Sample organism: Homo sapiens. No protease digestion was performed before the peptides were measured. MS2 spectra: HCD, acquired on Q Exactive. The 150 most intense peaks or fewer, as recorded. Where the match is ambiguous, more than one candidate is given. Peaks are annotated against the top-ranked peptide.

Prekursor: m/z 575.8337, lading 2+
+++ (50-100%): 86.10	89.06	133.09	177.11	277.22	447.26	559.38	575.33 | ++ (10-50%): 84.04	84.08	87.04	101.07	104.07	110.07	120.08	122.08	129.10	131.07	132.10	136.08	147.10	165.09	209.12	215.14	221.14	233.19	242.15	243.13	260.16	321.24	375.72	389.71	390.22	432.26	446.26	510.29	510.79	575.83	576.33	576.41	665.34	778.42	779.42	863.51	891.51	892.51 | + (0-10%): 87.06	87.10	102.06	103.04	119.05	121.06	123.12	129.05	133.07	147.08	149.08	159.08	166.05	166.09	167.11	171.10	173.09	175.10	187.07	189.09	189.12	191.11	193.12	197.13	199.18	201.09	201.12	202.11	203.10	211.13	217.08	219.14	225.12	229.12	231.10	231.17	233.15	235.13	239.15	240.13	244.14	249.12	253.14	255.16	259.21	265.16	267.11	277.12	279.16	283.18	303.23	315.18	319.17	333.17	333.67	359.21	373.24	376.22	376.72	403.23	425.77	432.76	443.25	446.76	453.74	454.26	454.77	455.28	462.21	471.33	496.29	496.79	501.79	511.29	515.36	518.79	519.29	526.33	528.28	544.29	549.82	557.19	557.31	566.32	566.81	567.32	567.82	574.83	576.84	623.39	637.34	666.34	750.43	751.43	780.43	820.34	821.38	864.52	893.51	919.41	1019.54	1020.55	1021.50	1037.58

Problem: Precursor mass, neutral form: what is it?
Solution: It is 1149.653 Da, since (m/z − 1.00728) × 2 gives that value.

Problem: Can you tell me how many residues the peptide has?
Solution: Residue count: 9.

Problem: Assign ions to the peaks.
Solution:
132.10,y1 +L
260.16,y2 +Q
373.24,y3 +I
454.77,y7(2+)
1037.58,y8 +E
519.29,y8(2+)
243.13,b2 +IE
528.28,b4 +RE
665.34,b5 +H
333.17,b5(2+)
778.42,b6 +L
389.71,b6(2+)
891.51,b7 +I
446.26,b7(2+)
510.29,b8(2+) +Q
242.15,y2-18
225.12,b2-18
215.14,a2
637.34,a5
750.43,a6
863.51,a7
567.32,precursor-17(2+)
575.83,precursor(2+)
84.04,imm. E-18
86.10,imm. L/I
101.07,imm. Q
102.06,imm. E
110.07,imm. H
87.10,imm. L/I+i
244.14,b2+i
333.67,b5(2+)+i
390.22,b6(2+)+i
446.76,b7(2+)+i
510.79,b8(2+)+i
511.29,b8(2+)+2i
567.82,precursor-17(2+)+i
666.34,b5+i
751.43,a6+i
779.42,b6+i
780.43,b6+2i
892.51,b7+i
893.51,b7+2i

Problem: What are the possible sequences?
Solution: IEREHLIQL
Estimated probability: 0.99

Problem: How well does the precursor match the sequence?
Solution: That is an error of +1.9 ppm, since the calculated m/z is 575.8326.

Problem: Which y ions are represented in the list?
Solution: y1, y2, y3, y7 and y8.

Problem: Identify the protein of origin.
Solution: TBC1 domain family member 10A (TBC1D10A, Q9BXI6), residues 361 to 369.

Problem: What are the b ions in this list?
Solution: b2, b4, b5, b6, b7 and b8.